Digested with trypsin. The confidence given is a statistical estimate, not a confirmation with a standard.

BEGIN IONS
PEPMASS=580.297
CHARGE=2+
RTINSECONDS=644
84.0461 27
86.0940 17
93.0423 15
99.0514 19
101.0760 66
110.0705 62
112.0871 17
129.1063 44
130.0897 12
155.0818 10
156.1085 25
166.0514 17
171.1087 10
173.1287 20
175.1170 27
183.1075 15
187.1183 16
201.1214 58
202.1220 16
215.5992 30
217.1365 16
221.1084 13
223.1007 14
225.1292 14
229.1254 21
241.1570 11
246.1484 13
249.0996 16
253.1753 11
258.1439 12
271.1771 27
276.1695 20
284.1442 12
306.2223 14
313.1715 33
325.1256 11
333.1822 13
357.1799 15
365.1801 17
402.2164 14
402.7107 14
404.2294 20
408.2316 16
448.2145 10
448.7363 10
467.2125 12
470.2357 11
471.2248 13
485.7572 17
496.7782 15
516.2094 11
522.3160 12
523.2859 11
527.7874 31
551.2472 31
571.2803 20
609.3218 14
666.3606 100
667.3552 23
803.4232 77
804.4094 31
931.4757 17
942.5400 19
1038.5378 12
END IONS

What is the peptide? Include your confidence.
DLQHGSSFLR (confidence 99%)

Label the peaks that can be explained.
imm. Q-17 (84.0461), imm. L/I (86.0940), imm. H (110.0705), imm. R-17 (112.0871), y1 (175.1170), a2 (201.1214), a2 isotope (202.1220), b2 (229.1254), y2-17 (271.1771), b3 (357.1799), y7^2+ (402.2164), y7^2+ isotope (402.7107), y4 (522.3160), b5 (551.2472), parent-18^2+ (571.2803), y5 (609.3218), y6 (666.3606), y6 isotope (667.3552), y7 (803.4232), y8 (931.4757)

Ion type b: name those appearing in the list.
b2, b3 and b5.

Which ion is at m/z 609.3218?
At m/z 609.3218: y5, corresponding to the last 5 residues (SSFLR), charge 1+.

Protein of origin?
L-lactate dehydrogenase (LOC411188, A0A7M7TFA8), residues 67 to 76.